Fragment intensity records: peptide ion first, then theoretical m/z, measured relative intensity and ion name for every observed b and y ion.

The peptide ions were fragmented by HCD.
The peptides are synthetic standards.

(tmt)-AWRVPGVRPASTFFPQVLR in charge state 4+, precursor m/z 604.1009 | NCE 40
175.119 79 y1
288.203 8 y2
301.207 20 b1
306.695 18 y5^2
322.198 40 b3^2
371.732 4 b4^2
384.572 5 b8^3
387.271 14 y3
448.769 7 b6^2
469.612 4 b11^3
487.287 18 b2
498.303 18 b7^2
503.295 11 b12^3
515.330 23 y4
547.803 3 y9^2
552.318 28 b13^3
576.354 12 b8^2
601.340 34 b14^3
612.383 100 y5
633.691 6 b15^3
643.388 7 b3
676.377 5 b16^3
754.438 13 b12^2
759.451 24 y6
787.944 8 y14^2
827.973 31 b13^2
836.470 48 y15^2
886.004 10 y16^2
901.507 20 b14^2
906.520 13 y7
1007.567 11 y8
1094.599 7 y9
1165.636 6 y10
1262.689 17 y11

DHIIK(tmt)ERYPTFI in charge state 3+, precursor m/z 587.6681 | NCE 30
132.102 20 y1
253.093 79 b2
279.170 25 y2
366.177 30 b3
418.763 6 b5^2
477.271 5 y4
479.261 3 b4
483.285 9 b6^2
561.335 15 b7^2
640.334 5 y5
641.871 30 y8^2
642.867 21 b8^2
698.414 87 y9^2
741.917 67 b10^2
754.956 100 y10^2
796.435 4 y6
815.451 37 b11^2
925.478 5 y7

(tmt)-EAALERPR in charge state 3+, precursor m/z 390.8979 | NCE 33
136.589 3 y2^2
175.119 46 y1
214.640 22 y3^2
279.161 5 y4^2
359.213 22 b1
371.222 8 y6^2
406.741 33 y7^2
430.250 53 b2
450.261 15 b6^2
498.787 10 b7^2
501.287 100 b3
557.315 5 y4
614.371 22 b4
743.414 10 b5

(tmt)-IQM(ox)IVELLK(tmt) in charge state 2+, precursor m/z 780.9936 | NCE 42
343.254 100 b1
376.276 96 y1
471.313 85 b2
472.323 10 y6^2
489.360 50 y2
602.444 46 y3
618.348 14 b3
731.486 37 y4
830.555 31 y5
943.639 15 y6
959.543 7 b6
1072.627 3 b7
1185.711 2 b8

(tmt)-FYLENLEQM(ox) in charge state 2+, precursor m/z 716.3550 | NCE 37
166.053 35 y1
294.112 8 y2
377.239 20 b1
540.302 38 b2
653.386 39 b3
782.429 63 b4
896.472 100 b5
1009.556 22 b6
1138.598 17 b7

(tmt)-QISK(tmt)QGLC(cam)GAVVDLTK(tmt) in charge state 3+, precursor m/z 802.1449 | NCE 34
358.229 37 b1
376.276 70 y1
471.313 17 b2
477.323 32 y2
522.334 17 b5^2
550.845 30 b6^2
558.345 5 b3
590.407 62 y3
607.387 41 b7^2
687.402 37 b8^2
705.434 50 y4
715.913 39 b9^2
751.432 100 b10^2
800.966 78 b11^2
804.503 58 y5
850.500 24 b12^2
903.571 19 y6
908.014 57 b13^2
915.603 8 b4
964.556 8 b14^2
967.561 8 y14^2
1015.079 8 b15^2
1024.103 15 y15^2

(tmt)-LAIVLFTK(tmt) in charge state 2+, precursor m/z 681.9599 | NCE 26
343.254 68 b1
376.276 34 y1
414.291 57 b2
477.323 42 y2
527.375 93 b3
624.392 76 y3
626.444 83 b4
737.476 75 y4
739.528 69 b5
836.544 100 y5
886.596 33 b6
949.628 42 y6
987.644 14 b7
1020.665 70 y7

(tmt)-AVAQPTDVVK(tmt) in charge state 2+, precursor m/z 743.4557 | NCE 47
301.207 100 b1
376.276 45 y1
400.276 77 b2
471.313 59 b3
475.344 20 y2
574.413 18 y3
599.371 31 b4
689.440 5 y4
790.487 6 y5
887.540 14 y6
912.499 12 b7

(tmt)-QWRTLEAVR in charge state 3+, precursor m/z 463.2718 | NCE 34
175.119 71 y1
274.187 5 y2
294.179 2 y5^2
345.224 37 y3
350.708 26 b3^2
358.229 26 b1
401.232 6 b4^2
422.754 3 y7^2
457.774 9 b5^2
474.267 53 y4
515.793 12 y8^2
522.295 72 b6^2
544.308 25 b2
557.814 100 b7^2
587.351 28 y5
607.348 42 b8^2
688.399 34 y6
1043.583 2 b6
1114.621 5 b7

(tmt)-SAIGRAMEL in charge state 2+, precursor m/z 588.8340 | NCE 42
132.102 21 y1
261.145 9 y2
317.202 49 b1
357.727 75 b5^2
388.239 86 b2
392.185 5 y3
393.245 15 b6^2
458.765 18 b7^2
501.323 100 b3
523.287 38 b8^2
558.345 47 b4
619.323 6 y5
676.345 25 y6
789.429 15 y7
860.466 31 y8

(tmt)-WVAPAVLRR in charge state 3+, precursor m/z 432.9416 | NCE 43
175.119 98 y1
222.656 3 y3^2
272.190 3 y4^2
307.708 2 y5^2
331.220 4 y2
356.235 33 y6^2
391.753 13 y7^2
416.250 100 b1
441.288 7 y8^2
444.304 8 y3
515.318 76 b2
543.373 5 y4
586.355 47 b3
614.410 6 y5
683.408 2 b4
711.462 11 y6
754.445 6 b5
782.500 5 y7
853.513 1 b6
881.568 3 y8

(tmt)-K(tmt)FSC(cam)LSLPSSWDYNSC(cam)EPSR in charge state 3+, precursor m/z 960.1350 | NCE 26
175.119 2 y1
359.204 10 y3
411.268 2 b3^2
488.246 2 y4
491.283 5 b4^2
547.825 10 b5^2
591.341 40 b6^2
647.883 100 b7^2
648.277 2 y5
696.410 3 b8^2
735.309 3 y6
739.926 8 b9^2
783.442 11 b10^2
792.823 38 y13^2
849.352 9 y7
876.481 4 b11^2
933.995 13 b12^2
1012.415 9 y8
1015.526 3 b13^2
1072.548 3 b14^2
1127.442 7 y9
1181.675 3 b6
1260.601 4 b17^2
1294.759 10 b7
1313.521 3 y10
1400.554 2 y11
1487.586 2 y12
1584.638 11 y13

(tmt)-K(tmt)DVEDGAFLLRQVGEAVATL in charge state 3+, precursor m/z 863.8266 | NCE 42
132.102 26 y1
233.150 60 y2
294.218 4 b1^2
304.187 2 y3
351.731 100 b2^2
401.265 10 b3^2
465.787 20 b4^2
523.300 84 b5^2
551.811 29 b6^2
587.329 48 b7^2
587.428 14 b1
660.356 8 y7
660.864 67 b8^2
702.455 33 b2
708.914 2 y13^2
717.406 44 b9^2
773.948 15 b10^2
801.523 4 b3
851.998 14 b11^2
887.483 4 y9
916.028 6 b12^2
930.566 6 b4
944.512 3 y18^2
965.562 6 b13^2
994.073 8 b14^2
1043.584 13 y10
1045.593 47 b5
1058.594 73 b15^2
1094.112 34 b16^2
1102.615 4 b6
1143.646 10 b17^2
1156.668 4 y11
1173.652 6 b7
1320.720 4 b8
1433.804 4 b9
1544.880 2 y15

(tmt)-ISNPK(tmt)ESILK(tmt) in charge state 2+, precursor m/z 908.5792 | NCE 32
343.254 40 b1
376.276 94 y1
430.286 31 b2
489.360 33 y2
544.329 62 b3
636.918 100 y7^2
664.403 24 b8^2
689.476 36 y4
693.940 17 y8^2
720.945 35 b9^2
737.456 47 y9^2
818.518 15 y5
1127.682 16 b6
1272.829 62 y7
1386.872 13 y8
1440.883 18 b9
1473.904 19 y9